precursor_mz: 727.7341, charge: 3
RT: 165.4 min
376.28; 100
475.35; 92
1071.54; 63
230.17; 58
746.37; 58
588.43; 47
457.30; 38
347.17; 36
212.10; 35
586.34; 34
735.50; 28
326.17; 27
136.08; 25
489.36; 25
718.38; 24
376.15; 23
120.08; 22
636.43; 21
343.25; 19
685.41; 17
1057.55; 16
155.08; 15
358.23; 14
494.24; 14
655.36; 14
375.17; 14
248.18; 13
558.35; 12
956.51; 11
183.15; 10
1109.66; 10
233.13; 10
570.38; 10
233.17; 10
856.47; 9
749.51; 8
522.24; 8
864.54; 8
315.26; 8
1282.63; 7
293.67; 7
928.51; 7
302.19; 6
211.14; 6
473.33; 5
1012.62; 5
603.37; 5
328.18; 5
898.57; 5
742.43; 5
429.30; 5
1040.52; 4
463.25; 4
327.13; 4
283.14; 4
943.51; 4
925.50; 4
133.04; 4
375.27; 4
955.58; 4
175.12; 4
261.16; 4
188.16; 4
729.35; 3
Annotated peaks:
376.28,y1 +K[TMT6plex]
489.36,y2 +L
636.43,y3 +F
749.51,y4 +I
864.54,y5 +D
358.23,b1 +[TMT6plex]-Q
457.30,b2 +V
570.38,b3 +L
685.41,b4 +D
742.43,b5 +G
856.47,b6 +N
943.51,b7 +S
1057.55,b8 +N
925.50,b7-H2O
1040.52,b8-NH3
429.30,a2
328.18,internal VLD
375.17,internal NPY
376.15,internal PYD
120.08,immonium F
136.08,immonium Y
230.17,intact tag
First choice: [TMT6plex]-QVLDGNSNPYDIFLK[TMT6plex] (99%)
Protein: Discoidin domain-containing receptor 2 (DDR2, Q16832); Position in protein: 139-153; Order not shown by the fragments: P9-Y10
Probably mixed in: [TMT6plex]-LNEC[Carbamidomethyl]PLDPGGYFIVK[TMT6plex], charge 3, m/z 727.40; its peaks: y2 475.35, b3 586.34, y3 588.43, y4 735.50, b4 746.37, y5 898.57, y6 955.58, b6 956.51, b7 1071.54, y8 1109.66, b10 1282.63

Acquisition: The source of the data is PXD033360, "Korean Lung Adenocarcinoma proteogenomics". Species: Homo sapiens. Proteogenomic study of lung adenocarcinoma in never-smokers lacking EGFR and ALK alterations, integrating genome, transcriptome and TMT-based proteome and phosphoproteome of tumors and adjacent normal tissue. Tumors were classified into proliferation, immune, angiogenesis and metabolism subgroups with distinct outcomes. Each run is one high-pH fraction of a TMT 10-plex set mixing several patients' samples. Proteolysis was carried out with trypsin. Fragment spectra were generated by HCD and measured on Q Exactive.